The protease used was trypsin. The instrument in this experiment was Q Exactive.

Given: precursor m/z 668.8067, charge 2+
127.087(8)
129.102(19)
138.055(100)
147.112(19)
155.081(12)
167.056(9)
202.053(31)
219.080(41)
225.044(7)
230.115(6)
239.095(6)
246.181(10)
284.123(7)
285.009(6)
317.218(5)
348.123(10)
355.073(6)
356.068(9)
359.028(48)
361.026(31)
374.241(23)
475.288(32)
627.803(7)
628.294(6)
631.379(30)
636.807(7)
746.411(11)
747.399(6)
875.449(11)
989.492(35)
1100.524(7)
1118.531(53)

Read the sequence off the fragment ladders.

Precursor: m/z 668.8067; charge: 2+; neutral mass: 1335.599 Da.

y ladder as read from the C-terminus, with water plus a proton (19.018) as the base:
y1 147.112: +128.094 = K
y2 246.181: +99.069 = V
y3 317.218: +71.037 = A
y4 374.241: +57.023 = G
y5 475.288: +101.047 = T
y? 631.379: +156.091 = perhaps R, or G + V (order unknown)
y? 746.411: +115.032 = D
y? 875.449: +129.038 = E
y? 989.492: +114.043 = N
y? 1118.531: +129.039 = E
From the last y ion to the whole peptide (MH+): 218.08 = perhaps A + M(+15.99), or M + S (order unknown)

b series | from N-terminus | start H+ (1.007):
b2 219.080: +218.073 = perhaps A + M(+15.99), or M + S (order unknown)
b3 348.123: +129.043 = E

These singly charged ions give only part of the sequence: [gap 218.073]ENED[gap 156.091]TGAVK.

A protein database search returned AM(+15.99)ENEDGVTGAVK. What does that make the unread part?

Gap 218.073 -> AM(+15.99) (218.073)
Gap 156.091 -> GV (156.090)
Whole peptide: calculated 1335.598 Da, measured 1335.599.

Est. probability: 0.99
Interpreted peaks:
1118.53,y11
219.08,b2
989.49,y10
475.29,y5
631.38,y7
374.24,y4
129.10,y1-H2O
147.11,y1
155.08,b2-CH4SO
746.41,y8
875.45,y9
246.18,y2
348.12,b3
284.12,b3-CH4SO
1100.52,y11-H2O
636.81,precursor-CH4SO^2
230.12,internal TGA
317.22,y3